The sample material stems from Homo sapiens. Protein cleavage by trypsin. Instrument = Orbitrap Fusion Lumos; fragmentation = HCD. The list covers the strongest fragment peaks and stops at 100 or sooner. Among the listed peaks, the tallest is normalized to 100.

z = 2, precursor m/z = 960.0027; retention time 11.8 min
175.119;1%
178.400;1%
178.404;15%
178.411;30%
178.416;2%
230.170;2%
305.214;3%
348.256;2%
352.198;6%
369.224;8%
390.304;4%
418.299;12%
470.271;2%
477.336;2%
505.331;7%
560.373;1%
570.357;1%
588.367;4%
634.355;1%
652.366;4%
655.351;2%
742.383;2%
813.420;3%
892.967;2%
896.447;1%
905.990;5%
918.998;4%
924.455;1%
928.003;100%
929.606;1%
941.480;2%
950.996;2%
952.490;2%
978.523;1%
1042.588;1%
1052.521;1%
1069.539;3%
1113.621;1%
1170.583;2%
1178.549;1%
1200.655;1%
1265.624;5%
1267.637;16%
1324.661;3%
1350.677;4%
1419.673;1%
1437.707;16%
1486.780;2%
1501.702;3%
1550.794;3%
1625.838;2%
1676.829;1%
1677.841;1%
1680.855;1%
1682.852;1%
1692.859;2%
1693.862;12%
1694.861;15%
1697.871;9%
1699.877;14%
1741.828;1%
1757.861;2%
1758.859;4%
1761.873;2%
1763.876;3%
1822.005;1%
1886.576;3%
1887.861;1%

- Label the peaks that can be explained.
  175.119 -> y1 | 305.214 -> tag ion | 352.198 -> y3-NH3 | 369.224 -> y3 | 390.304 -> a1 | 418.299 -> b1 | 470.271 -> y4 | 477.336 -> a2 | 505.331 -> b2 | 588.367 -> b3-CH4SO | 634.355 -> b3-H2O | 652.366 -> b3 | 655.351 -> y6 | 742.383 -> y7 | 813.420 -> y8 | 924.455 -> y9-NH3 | 928.003 -> parent-CH4SO++ | 941.480 -> y9 | 950.996 -> parent-H2O++ | 978.523 -> b6 | 1042.588 -> b7-CH4SO | 1069.539 -> y10 | 1113.621 -> b8-CH4SO | 1170.583 -> y11 | 1200.655 -> b9-CH4SO | 1267.637 -> y12 | 1350.677 -> y13-CH4SO | 1437.707 -> y14-CH4SO | 1486.780 -> b12-CH4SO | 1501.702 -> y14

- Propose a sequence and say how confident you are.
  [TMTpro]-LSM[Oxidation]PTQQASGQTPPR (99%)

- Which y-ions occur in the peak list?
  y1, y3, y4, y6, y7, y8, y9, y10, y11, y12 and y14.